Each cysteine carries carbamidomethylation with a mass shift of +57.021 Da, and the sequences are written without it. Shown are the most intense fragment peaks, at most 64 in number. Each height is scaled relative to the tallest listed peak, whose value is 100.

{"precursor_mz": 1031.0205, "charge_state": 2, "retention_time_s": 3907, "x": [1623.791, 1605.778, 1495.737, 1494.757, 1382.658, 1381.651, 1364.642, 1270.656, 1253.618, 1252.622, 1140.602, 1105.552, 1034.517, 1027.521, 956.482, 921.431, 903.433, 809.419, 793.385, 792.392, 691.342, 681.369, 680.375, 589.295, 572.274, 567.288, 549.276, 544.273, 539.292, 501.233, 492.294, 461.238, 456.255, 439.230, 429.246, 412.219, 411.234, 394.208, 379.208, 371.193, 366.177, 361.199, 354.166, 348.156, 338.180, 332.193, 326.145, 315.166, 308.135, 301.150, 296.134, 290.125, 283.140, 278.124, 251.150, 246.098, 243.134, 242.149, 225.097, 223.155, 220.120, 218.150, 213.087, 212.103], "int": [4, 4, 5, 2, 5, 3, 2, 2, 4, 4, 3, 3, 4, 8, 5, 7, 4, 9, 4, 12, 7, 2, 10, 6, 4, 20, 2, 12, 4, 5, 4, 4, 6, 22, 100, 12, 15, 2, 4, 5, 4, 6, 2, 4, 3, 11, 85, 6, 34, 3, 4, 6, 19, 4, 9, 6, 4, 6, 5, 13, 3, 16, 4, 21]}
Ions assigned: 218.150 = y2, 332.193 = y3, 429.246 = y4, 544.273 = y5, 691.342 = y6, 792.392 = y7, 921.431 = y8, 1034.517 = y9, 1105.552 = y10, 1252.622 = y11, 1494.757 = y13, 326.145 = b3, 439.230 = b4, 567.288 = b5, 680.375 = b6, 809.419 = b7, 956.482 = b8, 1027.521 = b9, 1140.602 = b10, 315.166 = y3-NH3, 411.234 = y4-H2O, 412.219 = y4-NH3, 1364.642 = y12-NH3, 1605.778 = y14-NH3, 308.135 = b3-H2O, 549.276 = b5-H2O, 539.292 = a5, 212.103 = internal-PN, 213.087 = internal-DP, 223.155 = internal-HI-CO, 225.097 = internal-SH, 242.149 = internal-IQ, 243.134 = internal-LE, 251.150 = internal-HI, 283.140 = internal-PNA, 338.180 = internal-SHI, 348.156 = internal-EFA, 371.193 = internal-QLE, 379.208 = internal-HIQ, 461.238 = internal-LEFA, 492.294 = internal-HIQL, 1253.618 = y11 iso1
Best hit: TSHIQLEFAIETFDPNAK (confident)
Molecular formula: C93H141N23O30
Error: +2.4 ppm
Intensity explained: 85%
Source protein: Paraflagellar rod protein 2C (LMXM_16_1430, E9AQV6)
Taxon: Leishmania mexicana
Residues the ladder does not order: T1-H3, A17-K18

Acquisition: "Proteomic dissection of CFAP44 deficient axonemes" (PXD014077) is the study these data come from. organism=Leishmania mexicana MHOM/GT/2001/U1103. The study asks how loss of the axonemal protein CFAP44 changes the protein composition of the Leishmania mexicana flagellar axoneme. Flagellar skeletons were purified from CFAP44 knockout promastigotes and the parental Cas9 T7 line and compared by label-free quantitative proteomics. Conditions of this sample: strain: MHOM/GT/2001/U1103 Cas9 T7; material: flagellar skeletons (axonemes) of promastigotes; genotype: parental (Cas9 T7); extract: detergent- and salt-insoluble flagellar skeleton fraction. The digesting enzyme was trypsin. Mass spectrometer Q Exactive, fragmentation HCD.